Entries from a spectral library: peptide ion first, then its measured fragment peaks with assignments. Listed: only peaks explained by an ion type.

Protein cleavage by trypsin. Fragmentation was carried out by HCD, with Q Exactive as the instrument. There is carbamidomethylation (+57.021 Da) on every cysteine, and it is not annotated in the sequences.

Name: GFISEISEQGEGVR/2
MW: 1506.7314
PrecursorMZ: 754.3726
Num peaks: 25
120.081 207 F immonium
173.128 74 IS-28 internal
175.118 245 y1
177.101 228 a2
201.123 127 IS internal
205.096 292 b2
217.081 99 SE internal
312.154 100 ISE-18 internal
318.180 192 b3
330.165 106 ISE internal
331.207 173 y3
387.200 69 b4-18
405.212 97 b4
506.261 56 a5
516.243 186 b5-18
517.270 245 y5
534.253 126 b5
645.328 216 y6
774.372 228 y7
843.388 58 y8-18
861.402 999 y8
974.486 578 y9
1103.527 254 y10
1172.548 61 y11-18
1190.559 670 y11
Chance of being right: 99%